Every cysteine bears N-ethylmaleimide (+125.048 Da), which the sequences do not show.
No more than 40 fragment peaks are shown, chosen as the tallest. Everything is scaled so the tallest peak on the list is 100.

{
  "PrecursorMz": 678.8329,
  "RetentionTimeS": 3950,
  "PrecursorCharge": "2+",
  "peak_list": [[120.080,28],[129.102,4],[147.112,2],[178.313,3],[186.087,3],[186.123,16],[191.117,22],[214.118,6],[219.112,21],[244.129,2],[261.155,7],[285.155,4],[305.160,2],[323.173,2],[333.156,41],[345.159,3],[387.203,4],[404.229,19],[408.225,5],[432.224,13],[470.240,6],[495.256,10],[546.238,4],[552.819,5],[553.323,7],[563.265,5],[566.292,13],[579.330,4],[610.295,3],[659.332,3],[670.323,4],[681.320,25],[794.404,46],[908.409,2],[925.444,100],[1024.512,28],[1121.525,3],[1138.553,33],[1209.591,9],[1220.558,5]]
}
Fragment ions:
ion	m/z
y1 +K	147.112
y2 +N	261.155
y3 +F	408.225
y4 +S	495.256
y5 +A	566.292
y6 +D	681.320
y7 +L	794.404
y8 +M	925.444
y9 +V	1024.512
y10 +N	1138.553
y11 +A	1209.591
b2 +FA	219.112
b3 +N	333.156
b4 +V	432.224
b5 +M	563.265
y1-H2O	129.102
y2-NH3	244.129
y8-NH3	908.409
y10-NH3	1121.525
b5-NH3	546.238
a2	191.117
a3	305.160
a4	404.229
prec-NH3++	670.323
int. AN	186.087
int. NV-CO	186.123
int. NV	214.118
int. ANV	285.155
int. NVM	345.159
imm(F)	120.080
Interpretation: FANVMLDASFNK (0.99)
Matched intensity: 92%
Backbone bonds with an ion: 11 of 11
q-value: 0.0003
Residues the ladder does not order: none

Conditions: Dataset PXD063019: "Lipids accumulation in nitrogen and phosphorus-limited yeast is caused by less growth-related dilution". Organisms in this study: Yarrowia lipolytica and Rhodotorula toruloides. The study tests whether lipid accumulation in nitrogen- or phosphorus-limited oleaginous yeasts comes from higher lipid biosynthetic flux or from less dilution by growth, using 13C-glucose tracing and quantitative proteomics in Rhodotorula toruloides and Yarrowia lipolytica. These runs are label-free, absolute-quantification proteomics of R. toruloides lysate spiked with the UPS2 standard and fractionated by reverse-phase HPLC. Recorded for this sample: strain: IFO0880; material: cells; method: label-free data-dependent acquisition, Orbitrap Fusion Lumos. The peptides result from digestion with trypsin. How were the ions fragmented? By HCD.